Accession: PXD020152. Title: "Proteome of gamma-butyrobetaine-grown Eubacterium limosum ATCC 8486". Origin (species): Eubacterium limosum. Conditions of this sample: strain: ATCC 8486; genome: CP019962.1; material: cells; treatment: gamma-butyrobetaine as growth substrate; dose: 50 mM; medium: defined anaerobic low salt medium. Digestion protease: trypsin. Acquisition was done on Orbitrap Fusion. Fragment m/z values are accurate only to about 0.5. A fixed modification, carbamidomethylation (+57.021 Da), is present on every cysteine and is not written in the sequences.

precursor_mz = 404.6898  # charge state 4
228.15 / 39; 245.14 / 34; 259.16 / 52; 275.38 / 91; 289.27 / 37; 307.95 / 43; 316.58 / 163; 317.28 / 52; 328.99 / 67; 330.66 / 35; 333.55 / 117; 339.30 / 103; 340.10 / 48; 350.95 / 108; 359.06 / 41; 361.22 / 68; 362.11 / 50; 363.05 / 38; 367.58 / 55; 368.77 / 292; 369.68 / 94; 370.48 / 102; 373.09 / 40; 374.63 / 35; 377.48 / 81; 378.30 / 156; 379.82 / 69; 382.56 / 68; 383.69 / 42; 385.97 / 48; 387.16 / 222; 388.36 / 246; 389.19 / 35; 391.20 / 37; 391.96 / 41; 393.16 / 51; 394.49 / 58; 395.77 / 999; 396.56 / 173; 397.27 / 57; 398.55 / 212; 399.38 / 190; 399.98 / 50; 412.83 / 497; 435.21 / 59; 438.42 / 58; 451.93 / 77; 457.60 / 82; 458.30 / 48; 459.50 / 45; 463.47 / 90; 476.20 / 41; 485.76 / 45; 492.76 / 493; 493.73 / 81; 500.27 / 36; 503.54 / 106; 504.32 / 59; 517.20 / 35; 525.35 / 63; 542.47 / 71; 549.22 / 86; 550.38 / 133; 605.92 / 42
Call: KVCEDCFKPYNR
Estimated probability: 0.99
Modifications: only the fixed ones
Explained intensity: 23%
Backbone bonds with an ion: 6 of 11
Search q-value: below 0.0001
Precursor neutral mass: 1614.730 Da
Order not shown by the fragments: K1-V2, C3-E4, P9-R12
Marked peaks: 228.15 is b2, 316.58 is b5^2+, 339.30 is y5^2+, 412.83 is y6^2+, 492.76 is y7^2+, 517.20 is b4, 549.22 is y4, 550.38 is y8^2+